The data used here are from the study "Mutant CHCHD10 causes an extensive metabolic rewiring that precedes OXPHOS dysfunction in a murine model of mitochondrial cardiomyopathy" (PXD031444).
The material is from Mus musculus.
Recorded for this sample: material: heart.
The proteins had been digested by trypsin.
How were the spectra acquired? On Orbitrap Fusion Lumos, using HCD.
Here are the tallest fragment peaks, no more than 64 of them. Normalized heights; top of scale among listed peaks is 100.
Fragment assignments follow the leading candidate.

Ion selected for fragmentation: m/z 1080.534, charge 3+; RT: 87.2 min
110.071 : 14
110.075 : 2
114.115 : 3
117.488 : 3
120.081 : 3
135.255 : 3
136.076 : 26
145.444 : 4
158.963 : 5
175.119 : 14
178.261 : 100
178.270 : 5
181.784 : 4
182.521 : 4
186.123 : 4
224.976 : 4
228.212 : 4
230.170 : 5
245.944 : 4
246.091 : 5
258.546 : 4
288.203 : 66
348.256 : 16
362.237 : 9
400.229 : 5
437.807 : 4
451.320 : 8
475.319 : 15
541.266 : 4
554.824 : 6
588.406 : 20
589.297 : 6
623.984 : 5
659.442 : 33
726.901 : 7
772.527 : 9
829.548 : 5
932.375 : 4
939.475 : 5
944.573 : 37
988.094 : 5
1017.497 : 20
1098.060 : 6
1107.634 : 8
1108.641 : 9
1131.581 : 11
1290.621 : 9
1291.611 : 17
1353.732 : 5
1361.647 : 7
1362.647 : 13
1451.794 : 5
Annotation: y2 at 288.203 | b7 at 944.573 | b4 at 659.442 | imm Y at 136.076 | y10 at 1017.497 | b3 at 588.406 | b2 at 475.319 | imm H at 110.071 | y1 at 175.119 | b1 at 362.237 | b5 at 772.527 | b8 isotope at 1108.641 | b8 at 1107.634 | y5 at 589.297 | b6 at 829.548
Best hit: (tmtpro)-GLLALGDYM(ox)NVQC(cam)HAC(cam)VGGTNVGEDIR (90%)
Molecular formula: C129[13C]7H220N38[15N]2O45S3
Calculated monoisotopic mass: 3238.5494 Da
Protein: Eukaryotic initiation factor 4A-III (Eif4a3l1, E9PV04)
Taxon: Mus musculus
Precursor neutral mass: 3238.580 Da